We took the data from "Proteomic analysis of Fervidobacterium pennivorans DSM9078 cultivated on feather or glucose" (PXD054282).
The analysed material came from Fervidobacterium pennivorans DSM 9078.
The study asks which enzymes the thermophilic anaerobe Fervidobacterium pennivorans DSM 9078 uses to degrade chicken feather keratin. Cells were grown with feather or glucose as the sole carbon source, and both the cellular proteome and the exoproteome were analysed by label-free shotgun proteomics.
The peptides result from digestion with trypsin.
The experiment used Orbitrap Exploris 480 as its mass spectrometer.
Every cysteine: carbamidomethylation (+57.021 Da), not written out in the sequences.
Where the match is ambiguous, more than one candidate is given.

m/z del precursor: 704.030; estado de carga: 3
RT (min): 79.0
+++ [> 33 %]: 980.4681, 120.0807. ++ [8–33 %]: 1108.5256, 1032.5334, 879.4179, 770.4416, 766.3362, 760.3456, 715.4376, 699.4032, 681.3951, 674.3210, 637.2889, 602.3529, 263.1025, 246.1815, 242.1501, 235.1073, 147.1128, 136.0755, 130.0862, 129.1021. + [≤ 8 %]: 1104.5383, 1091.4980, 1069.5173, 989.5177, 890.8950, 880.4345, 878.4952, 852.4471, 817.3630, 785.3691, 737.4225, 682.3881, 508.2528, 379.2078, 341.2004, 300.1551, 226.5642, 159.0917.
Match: WYHQAVLGNYYLGVADIK
Certainty: 90%
Mods: none | Elemental formula: C101H144N24O26 | Monoisotopic mass: 2109.0684 Da | Matched intensity: 27% | Cleavages seen: 6 of 17 | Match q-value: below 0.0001 | Source protein: Tripartite tricarboxylate transporter substrate binding protein (Ferpe_0139, H9U9V1) | Position in protein: 91-108 | Species: Fervidobacterium pennivorans | Cleavage: one end was not made by the enzyme
Peak identities: 136.0755 is imm Y | 147.1128 is y1 | 129.1021 is y1-H2O | 235.1073 is b3-H2O++ | 130.0862 is y1-NH3 | 602.3529 is y6 | 715.4376 is y7 | 300.1551 is int(ADI) | 880.4345 is b7-H2O | 159.0917 is imm W | 785.3691 is b6 | 878.4952 is y8 | 1069.5173 is b9